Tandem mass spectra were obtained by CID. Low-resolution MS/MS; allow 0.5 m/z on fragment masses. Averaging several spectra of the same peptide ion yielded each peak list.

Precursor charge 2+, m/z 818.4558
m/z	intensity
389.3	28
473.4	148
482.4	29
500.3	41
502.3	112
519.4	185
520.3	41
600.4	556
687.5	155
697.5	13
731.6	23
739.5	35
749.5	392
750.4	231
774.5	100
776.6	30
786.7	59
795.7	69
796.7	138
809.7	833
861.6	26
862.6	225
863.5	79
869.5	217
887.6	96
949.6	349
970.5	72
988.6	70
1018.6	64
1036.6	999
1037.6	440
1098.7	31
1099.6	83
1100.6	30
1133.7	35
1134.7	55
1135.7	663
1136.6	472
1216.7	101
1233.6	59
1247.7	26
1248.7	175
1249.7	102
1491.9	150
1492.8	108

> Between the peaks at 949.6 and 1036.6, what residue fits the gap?
The separation is 87.0, consistent with serine (S) at residue mass 87.0.

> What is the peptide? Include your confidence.
- (itraq4)-DQIVSSLTEVEK(itraq4) (confident, 99%)

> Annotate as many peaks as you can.
519.4 -> y3, 749.5 -> y5, 862.6 -> y6, 949.6 -> y7, 1036.6 -> y8, 1135.7 -> y9, 1248.7 -> y10, 600.4 -> b4, 687.5 -> b5, 774.5 -> b6, 887.6 -> b7, 988.6 -> b8, 1216.7 -> b10, 502.3 -> y3-NH3, 731.6 -> y5-H2O, 1018.6 -> y8-H2O, 869.5 -> b7-H2O, 970.5 -> b8-H2O, 1099.6 -> b9-H2O, 473.4 -> a3, 809.7 -> p-H2O^2+, 520.3 -> y3 M+1, 750.4 -> y5 M+1, 863.5 -> y6 M+1, 1037.6 -> y8 M+1, 1136.6 -> y9 M+1, 1249.7 -> y10 M+1

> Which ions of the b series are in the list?
b4, b5, b6, b7, b8 and b10.